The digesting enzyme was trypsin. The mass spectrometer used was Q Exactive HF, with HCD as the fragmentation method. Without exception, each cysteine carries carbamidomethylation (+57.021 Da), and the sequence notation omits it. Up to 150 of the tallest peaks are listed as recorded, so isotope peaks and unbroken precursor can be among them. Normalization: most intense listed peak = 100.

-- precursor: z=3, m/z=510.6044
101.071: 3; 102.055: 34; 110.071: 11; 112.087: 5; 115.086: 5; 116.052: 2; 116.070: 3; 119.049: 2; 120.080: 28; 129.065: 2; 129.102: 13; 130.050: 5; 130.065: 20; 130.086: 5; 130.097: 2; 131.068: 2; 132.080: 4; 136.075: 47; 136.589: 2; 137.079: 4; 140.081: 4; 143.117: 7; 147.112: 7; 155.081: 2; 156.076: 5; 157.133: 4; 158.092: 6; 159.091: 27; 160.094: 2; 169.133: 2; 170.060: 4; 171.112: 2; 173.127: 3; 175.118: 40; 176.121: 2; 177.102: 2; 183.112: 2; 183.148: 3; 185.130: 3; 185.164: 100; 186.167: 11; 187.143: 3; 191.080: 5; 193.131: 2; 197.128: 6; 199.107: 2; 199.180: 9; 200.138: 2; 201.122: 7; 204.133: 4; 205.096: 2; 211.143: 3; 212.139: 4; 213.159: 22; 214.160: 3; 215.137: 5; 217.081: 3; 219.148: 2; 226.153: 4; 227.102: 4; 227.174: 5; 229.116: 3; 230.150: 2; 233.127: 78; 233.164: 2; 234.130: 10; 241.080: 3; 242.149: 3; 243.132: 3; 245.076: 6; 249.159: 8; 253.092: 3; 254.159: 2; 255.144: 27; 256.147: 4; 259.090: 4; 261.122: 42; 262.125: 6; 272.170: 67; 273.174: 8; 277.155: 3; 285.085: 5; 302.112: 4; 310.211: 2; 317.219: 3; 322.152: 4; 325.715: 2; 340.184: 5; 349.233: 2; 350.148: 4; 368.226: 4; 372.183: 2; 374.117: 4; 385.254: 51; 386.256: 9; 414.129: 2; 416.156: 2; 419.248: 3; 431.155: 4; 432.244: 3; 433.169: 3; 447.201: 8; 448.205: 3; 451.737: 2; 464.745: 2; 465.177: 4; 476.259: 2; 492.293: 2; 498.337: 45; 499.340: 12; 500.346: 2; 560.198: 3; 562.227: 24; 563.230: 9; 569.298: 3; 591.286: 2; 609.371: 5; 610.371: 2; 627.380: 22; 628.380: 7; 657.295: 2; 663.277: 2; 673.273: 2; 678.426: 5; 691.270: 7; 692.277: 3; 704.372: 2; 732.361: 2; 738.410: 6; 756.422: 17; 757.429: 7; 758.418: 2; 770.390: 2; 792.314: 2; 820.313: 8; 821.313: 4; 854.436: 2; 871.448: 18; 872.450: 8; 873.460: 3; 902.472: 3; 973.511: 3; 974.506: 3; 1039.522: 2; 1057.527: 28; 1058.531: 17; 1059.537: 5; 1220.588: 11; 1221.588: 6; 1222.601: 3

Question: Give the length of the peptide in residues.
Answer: The peptide has 12 residues.

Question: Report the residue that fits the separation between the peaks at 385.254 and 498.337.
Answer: It works out to 113.083, which fits leucine or isoleucine (L/I) (residue mass 113.084).

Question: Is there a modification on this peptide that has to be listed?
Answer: None.

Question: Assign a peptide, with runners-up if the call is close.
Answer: VIPYWDEEILPR
Match confidence: almost certain
Competing matches: nothing close

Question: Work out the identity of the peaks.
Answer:
y1 175.118
y2 272.170
y2^2+ 136.589
y3 385.254
y3^2+ 193.131
y4 498.337
y5 627.380
y6 756.422
y7 871.448
y8 1057.527
y9 1220.588
b2 213.159
b3 310.211
y1-NH3 158.092
y2-H2O 254.159
y2-NH3 255.144
y3-NH3 368.226
y5-H2O 609.371
y6-H2O 738.410
y8-H2O 1039.522
a2 185.164
internal-IP-CO 183.148
internal-IL-CO 199.180
internal-IP 211.143
internal-EI-CO 215.137
internal-DE-CO 217.081
internal-IL 227.174
internal-PY-CO 233.127
internal-EE-H2O 241.080
internal-EI 243.132
internal-DE 245.076
internal-EE 259.090
internal-PY 261.122
internal-WD 302.112
internal-YW-CO 322.152
internal-YW 350.148
internal-DEE 374.117
internal-WDE 431.155
internal-PYW 447.201
internal-YWD 465.177
internal-WDEE 560.198
internal-PYWD 562.227
internal-PYWDE 691.270
internal-PYWDEE 820.313
imm E 102.055
imm R-NH3 112.087
imm Y 136.075
imm W 159.091
imm Y M+1 137.079
imm W M+1 160.094
y1 M+1 176.121
a2 M+1 186.167
b2 M+1 214.160
internal-PY-CO M+1 234.130
y2-NH3 M+1 256.147
internal-PY M+1 262.125
y2 M+1 273.174
y3 M+1 386.256
internal-PYW M+1 448.205
y4 M+1 499.340
y4 M+2 500.346
internal-PYWD M+1 563.230
y5-H2O M+1 610.371
y5 M+1 628.380
internal-PYWDE M+1 692.277
y6 M+1 757.429
internal-PYWDEE M+1 821.313
y7 M+1 872.450
y7 M+2 873.460
y8 M+1 1058.531
y8 M+2 1059.537
y9 M+1 1221.588
y9 M+2 1222.601

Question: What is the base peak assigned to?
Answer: What appears at m/z 185.164 is a2, namely the first 2 residues (VI), charge 1+, minus CO.

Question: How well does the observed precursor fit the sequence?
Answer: Computed m/z 510.6048, giving -0.8 ppm error.